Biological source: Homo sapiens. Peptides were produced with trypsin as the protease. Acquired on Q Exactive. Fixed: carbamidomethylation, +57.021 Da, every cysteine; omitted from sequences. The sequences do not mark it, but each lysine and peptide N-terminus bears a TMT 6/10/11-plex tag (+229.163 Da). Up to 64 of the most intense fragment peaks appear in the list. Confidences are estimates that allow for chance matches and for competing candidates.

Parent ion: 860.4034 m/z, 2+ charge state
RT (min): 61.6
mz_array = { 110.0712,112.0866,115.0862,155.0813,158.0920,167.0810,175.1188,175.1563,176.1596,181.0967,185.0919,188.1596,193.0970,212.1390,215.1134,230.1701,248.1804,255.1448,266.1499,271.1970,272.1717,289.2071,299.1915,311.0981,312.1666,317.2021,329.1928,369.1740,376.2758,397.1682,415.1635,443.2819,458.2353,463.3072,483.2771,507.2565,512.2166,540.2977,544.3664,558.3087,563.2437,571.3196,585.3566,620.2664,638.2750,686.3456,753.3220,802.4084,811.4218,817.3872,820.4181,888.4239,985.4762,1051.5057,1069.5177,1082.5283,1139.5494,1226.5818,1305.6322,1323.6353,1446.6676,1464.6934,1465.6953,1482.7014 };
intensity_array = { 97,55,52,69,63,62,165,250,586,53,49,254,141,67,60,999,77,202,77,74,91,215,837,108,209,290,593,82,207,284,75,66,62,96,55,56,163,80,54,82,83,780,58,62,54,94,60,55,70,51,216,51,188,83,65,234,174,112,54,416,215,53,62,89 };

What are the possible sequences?
S(+79.97)PSGPPAMDLEGPR (prob. 99%)

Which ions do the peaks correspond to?
175.12 -> y1+, 272.17 -> y2+, 329.19 -> y3+, 458.24 -> y4+, 571.32 -> y5+, 686.35 -> y6+, 817.39 -> y7+, 888.42 -> y8+, 985.48 -> y9+, 1082.53 -> y10+, 1139.55 -> y11+, 1226.58 -> y12+, 1323.64 -> y13+, 397.17 -> b1+, 638.28 -> b4+, 158.09 -> y1-NH3+, 255.14 -> y2-NH3+, 312.17 -> y3-NH3+, 1305.63 -> y13-H2O+, 483.28 -> b3-H3PO4+, 563.24 -> b3-H2O+, 540.30 -> b4-H3PO4+, 620.27 -> b4-H2O+, 1051.51 -> b9-H3PO4+, 369.17 -> a1+, 155.08 -> int. GP, 167.08 -> int. PS-H2O, 185.09 -> int. PS, 266.15 -> int. PPA, 415.16 -> int. PAMD, 507.26 -> int. PSGPPA, 512.22 -> int. PPAMD, 112.09 -> immonium R-NH3, 230.17 -> cleaved tag

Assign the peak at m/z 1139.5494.
m/z 1139.5494 is due to y11+, that is, the last 11 residues (GPPAMDLEGPR), charge 1+.